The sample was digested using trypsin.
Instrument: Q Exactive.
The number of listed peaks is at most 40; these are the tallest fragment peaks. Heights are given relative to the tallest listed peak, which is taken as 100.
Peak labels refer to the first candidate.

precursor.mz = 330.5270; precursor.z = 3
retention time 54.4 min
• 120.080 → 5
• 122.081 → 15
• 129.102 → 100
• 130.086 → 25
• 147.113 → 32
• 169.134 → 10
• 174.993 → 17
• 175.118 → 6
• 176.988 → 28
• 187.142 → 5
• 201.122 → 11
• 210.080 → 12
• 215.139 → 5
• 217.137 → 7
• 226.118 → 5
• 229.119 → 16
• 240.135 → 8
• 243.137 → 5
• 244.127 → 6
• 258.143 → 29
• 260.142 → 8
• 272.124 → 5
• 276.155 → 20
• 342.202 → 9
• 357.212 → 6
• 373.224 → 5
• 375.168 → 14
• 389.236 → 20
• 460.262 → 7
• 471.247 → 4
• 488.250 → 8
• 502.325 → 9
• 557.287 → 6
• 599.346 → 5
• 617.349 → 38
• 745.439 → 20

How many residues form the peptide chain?
8 residues in total.

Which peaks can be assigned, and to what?
147.113 y1 | 276.155 y2 | 389.236 y3 | 502.325 y4 | 617.349 y5 | 745.439 y6 | 373.224 b3 | 488.250 b4 | 129.102 y1-H2O | 130.086 y1-NH3 | 258.143 y2-H2O | 599.346 y5-H2O | 217.137 a2 | 201.122 DI-CO internal | 229.119 DI internal | 244.127 KD internal | 260.142 MK internal | 342.202 DIL internal | 357.212 KDI internal | 375.168 MKD internal

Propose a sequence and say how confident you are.
* IMKDILEK [99%]

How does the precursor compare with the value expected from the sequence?
With a calculated m/z of 330.5282, the error comes to -3.6 ppm.

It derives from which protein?
Heat shock protein HSP 90-alpha (Hsp90aa1, P82995), residues 575 to 582 (shared; other genes: 2).